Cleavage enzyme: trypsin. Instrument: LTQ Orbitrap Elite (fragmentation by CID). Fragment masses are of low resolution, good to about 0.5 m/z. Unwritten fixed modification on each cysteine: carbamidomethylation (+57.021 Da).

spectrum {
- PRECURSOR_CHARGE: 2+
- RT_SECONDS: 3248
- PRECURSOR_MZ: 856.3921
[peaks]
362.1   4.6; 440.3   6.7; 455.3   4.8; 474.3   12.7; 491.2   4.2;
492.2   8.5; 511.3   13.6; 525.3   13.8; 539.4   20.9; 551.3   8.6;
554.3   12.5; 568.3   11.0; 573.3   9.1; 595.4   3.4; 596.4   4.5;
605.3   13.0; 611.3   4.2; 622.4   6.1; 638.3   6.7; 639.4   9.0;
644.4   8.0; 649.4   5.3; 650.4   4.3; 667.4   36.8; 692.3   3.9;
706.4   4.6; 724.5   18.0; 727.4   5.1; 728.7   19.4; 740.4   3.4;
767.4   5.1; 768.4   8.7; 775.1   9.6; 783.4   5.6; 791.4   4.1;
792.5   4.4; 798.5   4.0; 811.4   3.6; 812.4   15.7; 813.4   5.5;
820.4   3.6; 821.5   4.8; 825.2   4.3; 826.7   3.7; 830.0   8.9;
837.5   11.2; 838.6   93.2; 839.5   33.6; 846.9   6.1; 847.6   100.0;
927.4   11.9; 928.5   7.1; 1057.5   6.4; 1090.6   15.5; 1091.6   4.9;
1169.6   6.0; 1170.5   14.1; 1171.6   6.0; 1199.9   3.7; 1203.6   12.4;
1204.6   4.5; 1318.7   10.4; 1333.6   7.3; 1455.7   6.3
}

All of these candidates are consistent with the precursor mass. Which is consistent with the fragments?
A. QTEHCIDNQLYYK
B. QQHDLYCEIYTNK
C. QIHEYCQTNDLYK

QQHDLYCEIYTNK, choice B. b and y ion matches: 2 for A, 13 for B and 5 for C.

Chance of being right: 99%
Interpreted peaks:
* 362.1 = y3+
* 491.2 = b4-H2O+
* 492.2 = b4-NH3+
* 525.3 = y4+
* 605.3 = b5-NH3+
* 622.4 = b5+
* 638.3 = y5+
* 728.7 = y11++
* 768.4 = b6-NH3+
* 792.5 = y12++
* 847.6 = p-H2O++
* 927.4 = y7+
* 1057.5 = b8-NH3+
* 1090.6 = y8+
* 1091.6 = y8+ isotope
* 1169.6 = b9-H2O+
* 1170.5 = b9-NH3+
* 1171.6 = b9-NH3+ isotope
* 1203.6 = y9+
* 1204.6 = y9+ isotope
* 1318.7 = y10+
* 1333.6 = b10-NH3+
* 1455.7 = y11+